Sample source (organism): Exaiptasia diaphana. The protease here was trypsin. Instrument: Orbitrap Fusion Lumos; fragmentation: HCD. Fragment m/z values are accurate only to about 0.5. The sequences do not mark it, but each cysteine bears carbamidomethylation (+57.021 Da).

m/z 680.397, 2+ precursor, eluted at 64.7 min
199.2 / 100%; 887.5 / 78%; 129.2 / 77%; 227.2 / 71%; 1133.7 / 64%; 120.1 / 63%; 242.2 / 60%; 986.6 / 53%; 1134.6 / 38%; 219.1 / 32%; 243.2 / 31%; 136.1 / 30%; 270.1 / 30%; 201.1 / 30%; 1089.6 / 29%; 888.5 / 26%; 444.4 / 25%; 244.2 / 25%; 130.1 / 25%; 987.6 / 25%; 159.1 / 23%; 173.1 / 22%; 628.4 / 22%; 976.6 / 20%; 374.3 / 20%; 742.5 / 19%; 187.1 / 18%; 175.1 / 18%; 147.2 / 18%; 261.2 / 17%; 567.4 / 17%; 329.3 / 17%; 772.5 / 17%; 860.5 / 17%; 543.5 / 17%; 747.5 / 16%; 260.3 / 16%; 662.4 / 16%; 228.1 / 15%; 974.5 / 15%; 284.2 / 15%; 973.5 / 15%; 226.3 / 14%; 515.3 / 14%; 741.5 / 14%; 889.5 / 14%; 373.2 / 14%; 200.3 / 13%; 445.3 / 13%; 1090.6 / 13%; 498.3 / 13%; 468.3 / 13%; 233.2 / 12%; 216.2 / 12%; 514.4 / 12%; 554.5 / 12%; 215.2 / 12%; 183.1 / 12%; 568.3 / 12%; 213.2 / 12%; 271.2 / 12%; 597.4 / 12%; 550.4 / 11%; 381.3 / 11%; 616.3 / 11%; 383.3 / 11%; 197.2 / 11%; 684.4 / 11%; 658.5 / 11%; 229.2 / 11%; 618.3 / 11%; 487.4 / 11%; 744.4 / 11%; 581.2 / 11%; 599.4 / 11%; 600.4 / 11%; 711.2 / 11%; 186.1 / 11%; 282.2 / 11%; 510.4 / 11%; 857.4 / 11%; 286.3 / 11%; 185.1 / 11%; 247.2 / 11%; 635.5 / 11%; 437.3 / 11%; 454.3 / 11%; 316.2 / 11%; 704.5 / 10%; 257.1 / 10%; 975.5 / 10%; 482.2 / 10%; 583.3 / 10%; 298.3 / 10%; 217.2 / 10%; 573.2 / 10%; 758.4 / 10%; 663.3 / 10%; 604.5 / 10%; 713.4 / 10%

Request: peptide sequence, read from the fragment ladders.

The precursor has m/z 680.397 and charge 2+, which gives a neutral mass of 1358.779 Da.

y series, read from the C-terminus, starting from water plus a proton (19.018):
y1 147.2: +128.2 = K/Q
y2 260.3: +113.1 = L/I
y3 373.2: +112.9 = L/I
y4 444.4: +71.2 = A
y5 543.5: +99.1 = V
y6 658.5: +115.0 = D
y7 772.5: +114.0 = N
y8 887.5: +115.0 = D
y9 986.6: +99.1 = V
y10 1133.7: +147.1 = F
Last y -> MH+ (whole peptide): 226.1 = a gap, perhaps E + P, or L/I + L/I

b series (read from the N-terminus; start 1.007, a proton):
b2 227.2: +226.2 = a gap, perhaps E + P, or L/I + L/I
b3 374.3: +147.1 = F

These singly charged ions give only part of the sequence: [226.2 Da]FVDNDVALL(K/Q). Leu and Ile weigh the same, so both are written L.

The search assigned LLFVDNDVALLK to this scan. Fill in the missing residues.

Gap 226.2 -> LL (226.168)
The peptide's calculated mass is 1358.781 Da.

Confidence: 0.99
Identified fragments: 199.2 a2 | 887.5 y8 | 129.2 y1-H2O | 227.2 b2 | 1133.7 y10 | 120.1 immonium F | 242.2 y2-H2O | 986.6 y9 | 1134.6 y10 isotope | 888.5 y8 isotope | 444.4 y4 | 374.3 b3 | 147.2 y1 | 567.4 y10++ | 772.5 y7 | 543.5 y5 | 260.3 y2 | 373.2 y3 | 684.4 b6-H2O | 658.5 y6